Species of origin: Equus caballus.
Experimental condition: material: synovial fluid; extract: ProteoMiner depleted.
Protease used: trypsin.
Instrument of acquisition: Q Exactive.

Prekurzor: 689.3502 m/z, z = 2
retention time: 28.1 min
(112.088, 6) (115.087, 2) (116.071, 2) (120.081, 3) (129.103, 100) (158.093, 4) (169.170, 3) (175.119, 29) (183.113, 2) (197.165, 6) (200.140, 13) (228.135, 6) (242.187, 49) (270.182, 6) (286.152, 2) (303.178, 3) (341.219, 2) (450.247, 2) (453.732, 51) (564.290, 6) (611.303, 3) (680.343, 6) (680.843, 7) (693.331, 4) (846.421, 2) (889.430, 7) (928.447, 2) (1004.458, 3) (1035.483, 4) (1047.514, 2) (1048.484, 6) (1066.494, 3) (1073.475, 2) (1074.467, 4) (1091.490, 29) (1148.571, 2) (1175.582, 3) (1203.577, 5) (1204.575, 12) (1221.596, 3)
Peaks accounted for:
* 175.119 = y1+ +R
* 303.178 = y2+ +Q
* 450.247 = y3+ +F
* 564.290 = y4+ +N
* 693.331 = y5+ +E
* 453.732 = y7++ +GR
* 1221.596 = y10+ +ISD
* 611.303 = y10++
* 270.182 = b2+ +[+57.0215]-VI
* 928.447 = b8+
* 1203.577 = b10+ +FQ
* 158.093 = y1-NH3+
* 286.152 = y2-NH3+
* 889.430 = y7-NH3+
* 1004.458 = y8-NH3+
* 1091.490 = y9-NH3+
* 1204.575 = y10-NH3+
* 129.103 = a1+
* 242.187 = a2+
* 1175.582 = a10+
* 680.343 = precursor-H2O++
* 112.088 = immonium R-NH3
* 120.081 = immonium F
* 680.843 = precursor-H2O++ isotope
Interpretation: [+57.0215]-VISDGRENFQR
Probability: 90%
Next best: none found
Formula: C57H92N20O20
Monoisotopic mass: 1376.6797 Da
Precursor error: +4.5 ppm
Bond coverage: 8 of 10
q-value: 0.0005
Measured neutral mass: 1376.686 Da